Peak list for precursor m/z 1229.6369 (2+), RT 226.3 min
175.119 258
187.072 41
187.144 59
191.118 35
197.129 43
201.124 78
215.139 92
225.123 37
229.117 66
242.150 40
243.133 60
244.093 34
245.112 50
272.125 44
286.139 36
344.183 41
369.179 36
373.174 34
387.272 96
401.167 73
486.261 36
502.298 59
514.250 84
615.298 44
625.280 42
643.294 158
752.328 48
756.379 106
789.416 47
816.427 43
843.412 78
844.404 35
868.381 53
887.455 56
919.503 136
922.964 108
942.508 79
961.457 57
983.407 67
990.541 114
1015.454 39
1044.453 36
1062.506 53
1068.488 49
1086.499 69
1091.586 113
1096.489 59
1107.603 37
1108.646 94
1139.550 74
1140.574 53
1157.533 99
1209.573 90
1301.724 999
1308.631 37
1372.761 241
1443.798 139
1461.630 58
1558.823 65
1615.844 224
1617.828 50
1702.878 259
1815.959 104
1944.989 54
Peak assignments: y1 (175.119) | y3 (387.272) | y4 (502.298) | y8 (919.503) | y9 (990.541) | y10 (1091.586) | y12 (1301.724) | y13 (1372.761) | y14 (1443.798) | y15 (1558.823) | y16 (1615.844) | b3 (286.139) | b8 (843.412) | b10 (1015.454) | b11 (1086.499) | b12 (1157.533) | b4-H2O (369.179) | b11-H2O (1068.488) | int. DA (187.072) | int. IT-CO (187.144) | int. IT-H2O (197.129) | int. DI-CO (201.124) | int. IT (215.139) | int. IE-H2O (225.123) | int. DI (229.117) | int. IE (243.133) | int. GDA (244.093) | int. VDG (272.125) | int. TIE (344.183) | int. EVDG (401.167)
Match: GDITIEVDGDAAPLTAGNFVDLVR
ID confidence: probable
PTMs: none | Elemental formula: C107H172N28O38 | Mass error: +8.3 ppm | Matched intensity: 61% | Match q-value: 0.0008 | Residues whose order the peaks leave open: G1-I3, T4-D8, P13-L14, G17-V20, L22-V23

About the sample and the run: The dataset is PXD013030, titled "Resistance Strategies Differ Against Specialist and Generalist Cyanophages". Digested with trypsin. Instrument: Q Exactive, HCD.